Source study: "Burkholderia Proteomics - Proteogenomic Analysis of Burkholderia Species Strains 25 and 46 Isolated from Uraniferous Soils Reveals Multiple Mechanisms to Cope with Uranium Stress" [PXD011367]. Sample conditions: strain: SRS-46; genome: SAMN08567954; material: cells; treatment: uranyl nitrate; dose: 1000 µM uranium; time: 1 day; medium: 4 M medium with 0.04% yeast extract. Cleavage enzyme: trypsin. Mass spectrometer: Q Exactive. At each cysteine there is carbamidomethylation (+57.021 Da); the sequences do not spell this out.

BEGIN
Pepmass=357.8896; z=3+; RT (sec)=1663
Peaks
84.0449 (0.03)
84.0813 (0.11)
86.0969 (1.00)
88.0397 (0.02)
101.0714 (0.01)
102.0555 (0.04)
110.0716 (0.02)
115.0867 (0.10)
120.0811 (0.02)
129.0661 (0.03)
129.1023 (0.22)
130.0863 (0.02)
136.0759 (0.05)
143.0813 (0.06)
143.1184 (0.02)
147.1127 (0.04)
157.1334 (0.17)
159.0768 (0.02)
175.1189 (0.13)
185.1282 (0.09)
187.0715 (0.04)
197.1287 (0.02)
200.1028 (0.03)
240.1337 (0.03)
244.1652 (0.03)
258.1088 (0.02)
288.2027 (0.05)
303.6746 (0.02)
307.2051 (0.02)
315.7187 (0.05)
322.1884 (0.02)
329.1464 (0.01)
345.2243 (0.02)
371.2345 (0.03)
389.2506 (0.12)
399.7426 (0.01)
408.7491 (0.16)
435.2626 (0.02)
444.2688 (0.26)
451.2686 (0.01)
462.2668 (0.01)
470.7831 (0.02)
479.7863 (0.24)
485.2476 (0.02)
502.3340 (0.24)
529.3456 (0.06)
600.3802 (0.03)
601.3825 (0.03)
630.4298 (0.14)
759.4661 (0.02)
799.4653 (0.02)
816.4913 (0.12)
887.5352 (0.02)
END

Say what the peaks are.
175.1189 y1; 288.2027 y2; 389.2506 y3; 502.3340 y4; 630.4298 y5; 315.7187 y5(2+); 759.4661 y6; 816.4913 y7; 408.7491 y7(2+); 887.5352 y8; 444.2688 y8(2+); 479.7863 y9(2+); 185.1282 b2; 307.2051 y5-NH3(2+); 799.4653 y7-NH3; 399.7426 y7-H2O(2+); 435.2626 y8-H2O(2+); 470.7831 y9-H2O(2+); 157.1334 a2; 101.0714 int(AG-CO); 115.0867 int(AA-CO); 129.0661 int(AG); 143.0813 int(AA); 159.0768 int(GE-CO); 187.0715 int(GE); 200.1028 int(AAG); 258.1088 int(AGE); 329.1464 int(AAGE); 84.0449 immonium E-H2O; 84.0813 immonium K-NH3; 86.0969 immonium L/I; 102.0555 immonium E

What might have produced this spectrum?
#1 IAAGEKLTLR (near certain)

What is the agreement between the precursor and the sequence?
The error is +2.0 ppm relative to the theoretical m/z of 357.8889.

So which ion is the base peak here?
The peak at m/z 86.0969 is the ion immonium L/I, which here means the immonium ion of leucine or isoleucine.